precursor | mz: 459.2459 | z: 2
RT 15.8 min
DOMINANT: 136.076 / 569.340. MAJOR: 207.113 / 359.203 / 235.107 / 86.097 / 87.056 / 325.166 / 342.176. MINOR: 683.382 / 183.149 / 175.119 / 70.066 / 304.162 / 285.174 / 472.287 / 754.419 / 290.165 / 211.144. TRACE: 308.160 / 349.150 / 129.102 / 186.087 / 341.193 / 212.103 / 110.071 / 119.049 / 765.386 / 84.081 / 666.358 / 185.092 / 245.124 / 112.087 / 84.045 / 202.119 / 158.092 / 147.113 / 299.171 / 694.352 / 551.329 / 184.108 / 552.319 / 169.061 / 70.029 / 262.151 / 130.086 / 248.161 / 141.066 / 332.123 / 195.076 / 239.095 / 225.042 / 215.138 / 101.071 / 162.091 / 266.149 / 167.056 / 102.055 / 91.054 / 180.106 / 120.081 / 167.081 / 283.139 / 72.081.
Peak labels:
imm(P)	70.066
imm(L/I)	86.097
imm(N)	87.056
imm(R-NH3)	112.087
imm(Y)	136.076
y1-NH3	158.092
int PS-H2O	167.081
y1	175.119
int PI-CO	183.149
int NP-CO	184.108
int PS	185.092
int AN	186.087
a2	207.113
int PI	211.144
int NP	212.103
b2	235.107
y2-NH3	245.124
y2	262.151
int ANP	283.139
y5++	285.174
b3-NH3	332.123
y3-H2O	341.193
y3-NH3	342.176
b3	349.150
y3	359.203
y4	472.287
y5-H2O	551.329
y5	569.340
y6-NH3	666.358
y6	683.382
y7	754.419
First choice: YANPIPSR
Probability correct: 99%
Chemical formula: C41H64N12O12
Theoretical neutral mass: 916.4767 Da
Precursor mass error: +0.6 ppm
Observed mass: 916.477 Da
Residues the ladder does not order: none

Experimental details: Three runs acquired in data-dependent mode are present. Digestion protease: trypsin. Fragmentation: HCD.